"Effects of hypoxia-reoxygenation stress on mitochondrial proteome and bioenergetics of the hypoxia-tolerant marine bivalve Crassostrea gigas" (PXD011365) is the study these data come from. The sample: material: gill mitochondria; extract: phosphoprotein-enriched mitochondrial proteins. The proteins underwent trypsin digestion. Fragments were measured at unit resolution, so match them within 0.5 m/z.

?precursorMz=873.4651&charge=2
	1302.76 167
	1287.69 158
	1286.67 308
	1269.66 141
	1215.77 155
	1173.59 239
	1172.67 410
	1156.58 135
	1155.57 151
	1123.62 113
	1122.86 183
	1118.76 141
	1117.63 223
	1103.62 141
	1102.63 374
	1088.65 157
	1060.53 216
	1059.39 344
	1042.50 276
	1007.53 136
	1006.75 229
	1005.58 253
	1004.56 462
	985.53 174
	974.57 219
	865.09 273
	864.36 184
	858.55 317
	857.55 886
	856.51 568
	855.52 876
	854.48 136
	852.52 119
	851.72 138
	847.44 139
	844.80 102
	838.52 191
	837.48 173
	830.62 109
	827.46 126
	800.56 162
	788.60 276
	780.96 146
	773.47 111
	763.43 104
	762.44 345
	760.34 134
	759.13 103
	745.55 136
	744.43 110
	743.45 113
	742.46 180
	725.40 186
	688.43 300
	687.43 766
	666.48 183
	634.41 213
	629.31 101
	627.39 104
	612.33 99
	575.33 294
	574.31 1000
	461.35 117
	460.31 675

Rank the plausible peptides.
AVTNNELFGIINPSTR 0.99

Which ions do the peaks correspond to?
  460.31 y4
  574.31 y5
  687.43 y6
  800.56 y7
  857.55 y8
  1004.56 y9
  1117.63 y10
  788.60 y14^2+
  629.31 b6
  742.46 b7
  1172.67 b11
  1286.67 b12
  612.33 b6-NH3
  725.40 b7-NH3
  1042.50 b10-NH3
  1155.57 b11-NH3
  1269.66 b12-NH3
  864.36 precursor-H2O^2+
  461.35 y4 isotope
  575.33 y5 isotope
  688.43 y6 isotope
  743.45 b7 isotope
  858.55 y8 isotope
  1005.58 y9 isotope
  1118.76 y10 isotope
  1156.58 b11-NH3 isotope
  1173.59 b11 isotope
  1287.69 b12 isotope

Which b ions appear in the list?
b6, b7, b11 and b12.